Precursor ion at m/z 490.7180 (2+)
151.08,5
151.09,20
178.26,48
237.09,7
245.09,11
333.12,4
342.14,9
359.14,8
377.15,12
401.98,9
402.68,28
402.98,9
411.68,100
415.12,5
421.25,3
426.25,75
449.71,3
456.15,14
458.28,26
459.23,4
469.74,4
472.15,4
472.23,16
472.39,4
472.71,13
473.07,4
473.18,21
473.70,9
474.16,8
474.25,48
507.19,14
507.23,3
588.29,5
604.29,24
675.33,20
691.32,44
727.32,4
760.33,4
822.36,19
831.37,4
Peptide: SAM[Oxidation]SNPRAM (toss-up) or SAMSNPRAM[Oxidation] (toss-up)
Localization is not certain.
Neutral mass: 979.421 Da
Peak identities for the first candidate:
m/z 402.68: y7-H2O^2
m/z 411.68: y7^2
m/z 474.25: y4
m/z 507.19: b5
m/z 588.29: y5
m/z 675.33: y6
m/z 760.33: b7
m/z 822.36: y7
m/z 831.37: b8

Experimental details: The sample was prepared from Homo sapiens. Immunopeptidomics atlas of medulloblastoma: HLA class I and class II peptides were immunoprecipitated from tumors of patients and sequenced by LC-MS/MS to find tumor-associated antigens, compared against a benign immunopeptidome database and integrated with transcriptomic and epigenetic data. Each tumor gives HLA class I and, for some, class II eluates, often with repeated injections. The sample: material: brain tumor tissue; clinical group: medulloblastoma; extract: HLA class I immunoprecipitation (W6/32). No protease was added before measurement. The mass spectrometer used was Orbitrap Fusion Lumos, with CID as the fragmentation method.